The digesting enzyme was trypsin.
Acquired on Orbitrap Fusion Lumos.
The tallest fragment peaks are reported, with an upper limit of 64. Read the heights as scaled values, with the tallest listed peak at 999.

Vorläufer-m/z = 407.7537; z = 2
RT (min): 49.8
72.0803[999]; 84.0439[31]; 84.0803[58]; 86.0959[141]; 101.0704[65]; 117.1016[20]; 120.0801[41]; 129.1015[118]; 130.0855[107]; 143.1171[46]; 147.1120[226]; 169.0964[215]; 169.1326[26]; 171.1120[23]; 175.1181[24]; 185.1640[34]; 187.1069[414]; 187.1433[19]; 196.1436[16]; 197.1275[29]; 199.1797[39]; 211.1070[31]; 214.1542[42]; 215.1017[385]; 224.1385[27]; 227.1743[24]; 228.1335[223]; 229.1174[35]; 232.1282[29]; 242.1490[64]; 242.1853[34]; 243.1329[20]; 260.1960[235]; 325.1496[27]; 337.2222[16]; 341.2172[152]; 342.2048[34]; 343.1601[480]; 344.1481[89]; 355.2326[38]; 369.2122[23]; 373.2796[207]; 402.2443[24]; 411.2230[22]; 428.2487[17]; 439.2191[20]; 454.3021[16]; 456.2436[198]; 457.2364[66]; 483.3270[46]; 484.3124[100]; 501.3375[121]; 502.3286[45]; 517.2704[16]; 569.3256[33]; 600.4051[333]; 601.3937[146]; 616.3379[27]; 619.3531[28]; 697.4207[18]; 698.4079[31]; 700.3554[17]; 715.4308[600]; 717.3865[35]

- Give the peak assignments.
  147.11 [y1+ +K], 260.20 [y2+ +L], 373.28 [y3+ +L], 501.34 [y4+ +Q], 600.41 [y5+ +V], 715.43 [y6+ +D], 215.10 [b2+ +VD], 129.10 [y1-H2O+], 130.09 [y1-NH3+], 242.19 [y2-H2O+], 483.33 [y4-H2O+], 484.31 [y4-NH3+], 697.42 [y6-H2O+], 698.41 [y6-NH3+], 187.11 [a2+], 199.18 [int. LL-CO], 214.15 [int. QL-CO], 227.17 [int. LL], 228.13 [int. VQ], 242.15 [int. QL], 341.22 [int. VQL], 343.16 [int. DVQ], 355.23 [int. QLL], 454.30 [int. VQLL], 456.24 [int. DVQL], 72.08 [immonium V], 84.04 [immonium Q-NH3], 84.08 [immonium K-NH3], 86.10 [immonium L/I], 101.07 [immonium Q]

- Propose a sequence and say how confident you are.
  VDVQLLK
Posterior probability: 0.99

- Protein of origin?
  S-layer protein (TIGR01564 family) (HNP95_001209, A0A7J9PWD1), residues 301 to 307.